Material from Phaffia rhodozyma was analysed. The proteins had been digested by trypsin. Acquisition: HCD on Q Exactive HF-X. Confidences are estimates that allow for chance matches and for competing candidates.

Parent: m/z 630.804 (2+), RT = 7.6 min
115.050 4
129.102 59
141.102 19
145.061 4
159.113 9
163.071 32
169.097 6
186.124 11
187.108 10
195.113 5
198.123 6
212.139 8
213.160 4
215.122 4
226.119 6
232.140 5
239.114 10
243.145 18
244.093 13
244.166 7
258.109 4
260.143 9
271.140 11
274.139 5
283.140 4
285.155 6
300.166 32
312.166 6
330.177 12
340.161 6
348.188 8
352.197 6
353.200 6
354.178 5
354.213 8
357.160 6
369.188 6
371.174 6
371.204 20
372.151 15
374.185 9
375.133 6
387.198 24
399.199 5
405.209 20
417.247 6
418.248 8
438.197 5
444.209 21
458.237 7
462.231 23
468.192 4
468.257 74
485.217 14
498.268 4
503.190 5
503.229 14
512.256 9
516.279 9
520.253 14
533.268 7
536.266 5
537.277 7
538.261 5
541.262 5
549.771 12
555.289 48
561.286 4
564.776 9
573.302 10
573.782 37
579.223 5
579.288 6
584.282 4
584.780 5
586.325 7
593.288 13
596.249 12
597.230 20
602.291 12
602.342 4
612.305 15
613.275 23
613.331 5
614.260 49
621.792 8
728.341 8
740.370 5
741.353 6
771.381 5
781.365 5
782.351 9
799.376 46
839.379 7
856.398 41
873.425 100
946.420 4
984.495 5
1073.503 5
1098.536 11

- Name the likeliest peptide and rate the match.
  #1 KMNEQPAGK(gg)SG (99%)

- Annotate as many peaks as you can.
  {"y2": 163.07, "y3": 405.21, "y4": 462.23, "y5": 533.27, "b2": 260.14, "b3": 374.19, "b4": 503.23, "b6": 728.34, "b7": 799.38, "b8": 856.40, "b9": 1098.54, "b9++": 549.77, "b10++": 593.29, "y2-H2O": 145.06, "y3-H2O": 387.20, "y6-H2O": 612.31, "y7-H2O": 740.37, "y7-NH3": 741.35, "b3-NH3": 357.16, "b4-H2O": 485.22, "b5-H2O": 613.28, "b5-NH3": 614.26, "b7-H2O": 781.37, "b7-NH3": 782.35, "b8-NH3": 839.38, "b9-NH3++": 541.26, "b10-H2O++": 584.28, "b10-NH3++": 584.78, "a7": 771.38, "p-H2O++": 621.79, "internal-PAG": 226.12, "internal-QPAG": 354.18, "internal-AGK(gg)": 371.20, "internal-NEQ": 372.15, "internal-MNE": 375.13, "internal-AGK(gg)S": 458.24, "internal-PAGK(gg)": 468.26, "internal-MNEQ": 503.19, "internal-PAGK(gg)S": 555.29}

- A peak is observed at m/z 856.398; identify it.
  m/z 856.398 is assigned as b8, that is, the first 8 residues (KMNEQPAG), charge 1+.

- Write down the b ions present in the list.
  b2, b3, b4, b6, b7, b8, b9 and b10.

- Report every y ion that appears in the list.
  y2, y3, y4 and y5.

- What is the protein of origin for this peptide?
  40S ribosomal protein S30 (A0A0F7SP60), residues 56 to 66.